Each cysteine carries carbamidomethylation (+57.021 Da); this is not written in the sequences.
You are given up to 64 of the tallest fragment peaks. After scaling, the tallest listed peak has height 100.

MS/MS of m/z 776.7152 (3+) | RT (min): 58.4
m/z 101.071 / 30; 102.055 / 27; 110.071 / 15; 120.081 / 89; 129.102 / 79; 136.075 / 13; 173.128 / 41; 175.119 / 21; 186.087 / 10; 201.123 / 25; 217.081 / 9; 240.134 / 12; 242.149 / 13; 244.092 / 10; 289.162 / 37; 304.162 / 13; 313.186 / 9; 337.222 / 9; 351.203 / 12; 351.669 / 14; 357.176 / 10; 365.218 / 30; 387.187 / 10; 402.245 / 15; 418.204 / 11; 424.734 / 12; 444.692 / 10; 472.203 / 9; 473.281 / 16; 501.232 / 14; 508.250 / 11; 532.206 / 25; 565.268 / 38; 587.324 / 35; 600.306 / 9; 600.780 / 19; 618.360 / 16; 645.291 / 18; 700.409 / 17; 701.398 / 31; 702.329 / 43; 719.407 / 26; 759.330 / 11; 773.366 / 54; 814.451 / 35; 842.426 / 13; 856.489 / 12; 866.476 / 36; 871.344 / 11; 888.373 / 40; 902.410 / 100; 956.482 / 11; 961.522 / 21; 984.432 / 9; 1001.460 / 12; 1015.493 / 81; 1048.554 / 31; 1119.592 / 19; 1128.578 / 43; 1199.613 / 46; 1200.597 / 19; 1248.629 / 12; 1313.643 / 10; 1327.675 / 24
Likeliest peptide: [Formyl]-MEKDLNELQALIEAHFENR (0.85); else something unlisted (0.15)
PTMs: formylation on the N-terminus
Elemental formula: C100H158N28O34S
Explained intensity: 61%
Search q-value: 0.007
Protein match: Troponin T, cardiac muscle (TNNT2, P45379)
Residues: 105-123
Organism: Homo sapiens
Order taken from the database: M1-K3
Ions assigned: 175.119 (y(1)) | 289.162 (y(2)) | 418.204 (y(3)) | 565.268 (y(4)) | 702.329 (y(5)) | 351.669 (y(5)++) | 773.366 (y(6)) | 387.187 (y(6)++) | 902.410 (y(7)) | 1015.493 (y(8)) | 508.250 (y(8)++) | 1128.578 (y(9)) | 1199.613 (y(10)) | 600.306 (y(10)++) | 1327.675 (y(11)) | 842.426 (y(14)++) | 956.482 (y(16)++) | 532.206 (b(4)) | 645.291 (b(5)) | 759.330 (b(6)) | 888.373 (b(7)) | 444.692 (b(7)++) | 1001.460 (b(8)) | 501.232 (b(8)++) | 600.780 (b(10)++) | 1313.643 (b(11)) | 871.344 (b(7)-NH3) | 984.432 (b(8)-NH3) | 242.149 (internal-LQ) | 244.092 (internal-NE) | 313.186 (internal-LQA) | 357.176 (internal-LNE) | 472.203 (internal-DLNE) | 101.071 (immonium Q) | 102.055 (immonium E) | 110.071 (immonium H) | 120.081 (immonium F)

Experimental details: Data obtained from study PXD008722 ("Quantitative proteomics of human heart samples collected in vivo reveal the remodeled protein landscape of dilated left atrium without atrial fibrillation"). The sample originates from Homo sapiens. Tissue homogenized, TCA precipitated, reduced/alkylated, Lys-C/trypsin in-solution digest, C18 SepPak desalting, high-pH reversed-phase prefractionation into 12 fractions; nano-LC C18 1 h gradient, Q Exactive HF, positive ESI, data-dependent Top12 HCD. Conditions of this sample: material: right atrium biopsy; clinical group: mitral valve regurgitation; fraction: 4. Peptides were generated by digestion with trypsin. Fragmentation type: HCD.